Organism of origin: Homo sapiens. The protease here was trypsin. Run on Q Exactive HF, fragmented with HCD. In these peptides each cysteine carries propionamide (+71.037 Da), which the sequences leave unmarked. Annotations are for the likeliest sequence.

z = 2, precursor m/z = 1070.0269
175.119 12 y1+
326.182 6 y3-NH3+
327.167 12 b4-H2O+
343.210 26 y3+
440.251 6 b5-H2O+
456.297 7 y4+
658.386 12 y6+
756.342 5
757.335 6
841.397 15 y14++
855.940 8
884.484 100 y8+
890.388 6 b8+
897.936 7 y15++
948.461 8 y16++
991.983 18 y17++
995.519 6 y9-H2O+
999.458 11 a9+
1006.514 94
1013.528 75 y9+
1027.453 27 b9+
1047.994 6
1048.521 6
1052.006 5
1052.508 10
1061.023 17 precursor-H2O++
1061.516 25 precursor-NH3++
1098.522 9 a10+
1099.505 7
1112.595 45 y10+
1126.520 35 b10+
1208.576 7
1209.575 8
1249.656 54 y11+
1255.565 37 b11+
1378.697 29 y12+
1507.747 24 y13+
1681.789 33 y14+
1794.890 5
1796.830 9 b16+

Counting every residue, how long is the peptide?
19 amino acid residues.

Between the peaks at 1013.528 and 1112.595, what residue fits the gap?
The separation is 99.067, consistent with valine (V) at residue mass 99.068.

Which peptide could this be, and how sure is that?
GVSTLCEEHVEPETTLPAR (99%)

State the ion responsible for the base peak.
What appears at m/z 884.484 is y8+, namely the last 8 residues (PETTLPAR), charge 1+.

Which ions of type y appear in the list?
y1, y3, y4, y6, y8, y9, y10, y11, y12, y13, y14, y15, y16 and y17.

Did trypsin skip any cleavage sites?
Zero.